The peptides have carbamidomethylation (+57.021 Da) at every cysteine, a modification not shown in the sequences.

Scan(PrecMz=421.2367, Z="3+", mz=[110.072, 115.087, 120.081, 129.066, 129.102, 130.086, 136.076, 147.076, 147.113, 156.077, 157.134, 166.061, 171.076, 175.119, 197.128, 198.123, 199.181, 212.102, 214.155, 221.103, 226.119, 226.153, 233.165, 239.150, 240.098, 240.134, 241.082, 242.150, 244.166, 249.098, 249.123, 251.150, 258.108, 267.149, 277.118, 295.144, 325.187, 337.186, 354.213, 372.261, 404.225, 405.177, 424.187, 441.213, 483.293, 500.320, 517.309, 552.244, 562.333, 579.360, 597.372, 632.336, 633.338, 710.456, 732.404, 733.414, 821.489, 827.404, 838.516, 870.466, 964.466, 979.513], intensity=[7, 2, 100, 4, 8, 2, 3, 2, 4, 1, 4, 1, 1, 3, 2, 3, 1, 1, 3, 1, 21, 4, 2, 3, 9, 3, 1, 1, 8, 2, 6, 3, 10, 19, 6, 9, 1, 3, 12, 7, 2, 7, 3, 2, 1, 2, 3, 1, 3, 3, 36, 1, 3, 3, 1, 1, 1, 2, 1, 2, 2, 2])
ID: FFEQIPQKPK
Probability correct: 99%
Formula: C61H92N14O15 | Calculated monoisotopic mass: 1260.6867 Da | Error: +1.3 ppm | Matched intensity: 76% | Cleavages seen: 8 of 9 | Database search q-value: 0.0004 | Source protein: Polymerase delta-interacting protein 3 isoform X1 (LOC118266647, A0A9R0D0H4) | Position in protein: 165-174
Interpreted peaks:
ion	m/z
Imm-F	120.081
y1-H2O	129.102
y1-NH3	130.086
y1	147.113
PQ-CO internal	198.123
PQ internal	226.119
EQ-H2O internal	240.098
y4-NH3++	242.150
y2	244.166
FE-CO internal	249.123
EQ internal	258.108
a2	267.149
FE internal	277.118
b2	295.144
PQK internal	354.213
y3	372.261
FEQ internal	405.177
b3	424.187
y4-NH3	483.293
y4	500.320
b4	552.244
y5	597.372
y6	710.456
y7-NH3	821.489
y7	838.516

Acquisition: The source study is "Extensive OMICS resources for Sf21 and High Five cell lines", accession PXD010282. Species in the dataset: Spodoptera frugiperda and Trichoplusia ni. The proteins had been digested by trypsin. Note that fragments of known charge are reported as if singly charged.